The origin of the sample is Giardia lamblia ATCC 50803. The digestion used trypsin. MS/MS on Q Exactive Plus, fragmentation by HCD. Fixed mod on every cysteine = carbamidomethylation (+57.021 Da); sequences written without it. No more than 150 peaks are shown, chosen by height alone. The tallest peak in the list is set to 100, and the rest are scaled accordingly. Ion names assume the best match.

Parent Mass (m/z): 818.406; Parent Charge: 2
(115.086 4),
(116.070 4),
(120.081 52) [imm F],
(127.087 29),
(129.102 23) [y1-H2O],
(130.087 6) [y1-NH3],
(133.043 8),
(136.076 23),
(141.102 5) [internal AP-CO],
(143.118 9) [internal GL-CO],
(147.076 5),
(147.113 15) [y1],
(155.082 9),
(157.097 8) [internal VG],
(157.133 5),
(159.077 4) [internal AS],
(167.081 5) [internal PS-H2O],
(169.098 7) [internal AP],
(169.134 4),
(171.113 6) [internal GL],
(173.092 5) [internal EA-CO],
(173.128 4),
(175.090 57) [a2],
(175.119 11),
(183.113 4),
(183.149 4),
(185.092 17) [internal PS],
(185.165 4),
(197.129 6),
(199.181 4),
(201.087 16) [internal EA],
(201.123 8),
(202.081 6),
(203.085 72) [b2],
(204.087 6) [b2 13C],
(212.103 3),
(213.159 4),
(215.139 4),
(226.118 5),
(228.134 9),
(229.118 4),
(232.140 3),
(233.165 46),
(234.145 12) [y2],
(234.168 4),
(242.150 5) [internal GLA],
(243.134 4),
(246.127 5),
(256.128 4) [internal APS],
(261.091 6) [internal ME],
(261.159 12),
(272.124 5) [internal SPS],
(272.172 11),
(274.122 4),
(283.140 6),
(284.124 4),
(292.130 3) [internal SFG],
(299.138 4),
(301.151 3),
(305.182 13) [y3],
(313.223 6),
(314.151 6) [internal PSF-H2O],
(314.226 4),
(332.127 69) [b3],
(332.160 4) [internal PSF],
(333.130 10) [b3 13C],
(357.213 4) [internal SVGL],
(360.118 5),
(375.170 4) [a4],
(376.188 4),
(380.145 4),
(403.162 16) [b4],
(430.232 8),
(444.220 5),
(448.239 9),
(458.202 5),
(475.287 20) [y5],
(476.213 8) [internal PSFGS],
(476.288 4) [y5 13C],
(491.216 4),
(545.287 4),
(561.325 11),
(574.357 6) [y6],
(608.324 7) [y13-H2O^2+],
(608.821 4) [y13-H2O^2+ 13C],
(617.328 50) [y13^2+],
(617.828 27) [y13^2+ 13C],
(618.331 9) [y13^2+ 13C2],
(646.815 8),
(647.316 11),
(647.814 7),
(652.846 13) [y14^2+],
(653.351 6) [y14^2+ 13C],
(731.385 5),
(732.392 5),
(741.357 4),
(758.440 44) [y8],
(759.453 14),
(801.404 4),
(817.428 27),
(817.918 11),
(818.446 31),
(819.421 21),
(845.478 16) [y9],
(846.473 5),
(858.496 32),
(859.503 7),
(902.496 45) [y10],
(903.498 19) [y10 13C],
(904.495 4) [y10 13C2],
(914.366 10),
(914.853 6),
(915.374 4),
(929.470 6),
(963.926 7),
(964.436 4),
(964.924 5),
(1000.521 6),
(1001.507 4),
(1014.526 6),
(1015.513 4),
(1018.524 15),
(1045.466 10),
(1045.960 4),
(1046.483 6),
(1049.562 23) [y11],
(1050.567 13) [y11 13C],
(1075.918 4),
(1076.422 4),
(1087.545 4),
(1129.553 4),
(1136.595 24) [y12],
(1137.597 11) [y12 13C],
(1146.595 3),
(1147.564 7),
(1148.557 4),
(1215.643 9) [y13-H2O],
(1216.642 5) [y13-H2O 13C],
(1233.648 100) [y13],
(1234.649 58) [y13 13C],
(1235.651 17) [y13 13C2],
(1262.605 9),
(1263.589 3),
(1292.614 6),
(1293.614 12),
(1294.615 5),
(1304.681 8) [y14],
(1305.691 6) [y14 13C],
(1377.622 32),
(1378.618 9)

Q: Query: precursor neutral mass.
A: The expression (m/z − 1.00728) × 2 evaluates to 1634.797 Da.

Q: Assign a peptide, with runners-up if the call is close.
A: {"AMEAPSFGSPSVGLASK": 0.99}

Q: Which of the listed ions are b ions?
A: b2, b3 and b4.